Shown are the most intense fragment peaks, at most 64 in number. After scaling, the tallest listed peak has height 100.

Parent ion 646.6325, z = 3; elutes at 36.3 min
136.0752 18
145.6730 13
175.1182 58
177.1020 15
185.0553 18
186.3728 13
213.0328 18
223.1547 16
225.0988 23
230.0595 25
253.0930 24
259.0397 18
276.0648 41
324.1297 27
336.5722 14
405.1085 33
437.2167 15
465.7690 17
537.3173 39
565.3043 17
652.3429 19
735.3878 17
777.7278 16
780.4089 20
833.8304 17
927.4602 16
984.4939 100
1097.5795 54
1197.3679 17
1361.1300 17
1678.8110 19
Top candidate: C(+57.02)DELADHIGFQDAYKR 0.99
Calculated monoisotopic mass: 1936.8738 Da
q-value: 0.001
Source protein: Osteocalcin (Bglap, P04640)
Measured neutral mass: 1936.876 Da
Cleavage: one end was not made by the enzyme
Order not shown by the fragments: C1-D2, L4-H7, A13-K15
Peak annotations:
136.0752 → imm(Y)
175.1182 → y1
225.0988 → DH-CO internal
253.0930 → DH internal
276.0648 → b2
324.1297 → ADH internal
405.1085 → b3
437.2167 → LADH internal
537.3173 → y4
652.3429 → y5
780.4089 → y6
927.4602 → y7
984.4939 → y8
1097.5795 → y9

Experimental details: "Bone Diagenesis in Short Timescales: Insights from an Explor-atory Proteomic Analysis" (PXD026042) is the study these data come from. Organism(s): Rattus rattus. Recorded for this sample: material: limb bone; extract: acid-insoluble guanidine hydrochloride extract. Protease used: trypsin. Instrument of acquisition: Q Exactive HF.